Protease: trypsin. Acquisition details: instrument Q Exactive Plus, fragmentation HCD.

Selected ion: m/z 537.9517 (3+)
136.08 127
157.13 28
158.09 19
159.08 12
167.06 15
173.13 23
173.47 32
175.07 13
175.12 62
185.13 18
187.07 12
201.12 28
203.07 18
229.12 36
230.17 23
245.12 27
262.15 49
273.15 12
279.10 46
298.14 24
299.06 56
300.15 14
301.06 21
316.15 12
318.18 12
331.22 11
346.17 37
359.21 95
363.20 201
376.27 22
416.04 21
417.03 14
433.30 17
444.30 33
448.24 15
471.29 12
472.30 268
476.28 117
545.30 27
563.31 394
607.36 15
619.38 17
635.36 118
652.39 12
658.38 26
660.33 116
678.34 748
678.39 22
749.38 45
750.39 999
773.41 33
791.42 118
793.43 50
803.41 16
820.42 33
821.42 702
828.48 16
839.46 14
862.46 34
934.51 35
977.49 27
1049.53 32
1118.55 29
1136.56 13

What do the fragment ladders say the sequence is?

Taking the precursor at m/z 537.9517 with its charge of 3+, we get a neutral mass of 1610.833 Da.

y ladder (C-terminus first), start = water + proton (19.018):
y1 175.12: +156.10 = R
y2 262.15: +87.03 = S
y3 363.20: +101.05 = T
y4 476.28: +113.08 = L/I
y5 563.31: +87.03 = S
y6 678.34: +115.03 = D
y7 791.42: +113.08 = L/I
y8 862.46: +71.04 = A
y9 977.49: +115.03 = D
What is left from the last y ion to MH+: 634.35 = a gap that this step does not resolve

The b ladder begins at 1.007 (a proton) and is read from the N-terminus:
b1 359.21: +358.20 = E with the terminal +229.16
b2 472.30: +113.09 = L/I
b3 635.36: +163.06 = Y
b4 750.39: +115.03 = D
b5 821.42: +71.03 = A
b6 934.51: +113.09 = L/I
b7 1049.53: +115.02 = D
b8 1136.56: +87.03 = S

With a calculated mass of 1610.835 Da, (tmt)-EIYDALDSLTSR is the matched peptide. Caveat: nothing in these steps tells L from I.

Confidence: firm, 99%
Ion assignments: {"175.12": "y1 +R", "262.15": "y2 +S", "363.20": "y3 +T", "476.28": "y4 +L", "563.31": "y5 +S", "678.34": "y6 +D", "791.42": "y7 +L", "862.46": "y8 +A", "977.49": "y9 +D", "359.21": "b1 +(tmt)-E", "472.30": "b2 +I", "635.36": "b3 +Y", "750.39": "b4 +D", "821.42": "b5 +A", "934.51": "b6 +L", "1049.53": "b7 +D", "1136.56": "b8 +S", "158.09": "y1-NH3", "245.12": "y2-NH3", "346.17": "y3-NH3", "545.30": "y5-H2O", "273.15": "y5-H2O++", "660.33": "y6-H2O", "773.41": "y7-H2O", "803.41": "b5-H2O", "1118.55": "b8-H2O", "331.22": "a1", "444.30": "a2", "607.36": "a3", "793.43": "a5", "157.13": "internal AL-CO", "159.08": "internal DA-CO", "173.13": "internal SL-CO", "175.07": "internal DS-CO", "185.13": "internal AL", "187.07": "internal DA", "201.12": "internal SL", "203.07": "internal DS", "229.12": "internal LD", "279.10": "internal YD", "298.14": "internal LDS-H2O", "300.15": "internal DAL", "316.15": "internal LDS", "136.08": "immonium Y", "230.17": "cleaved tag"}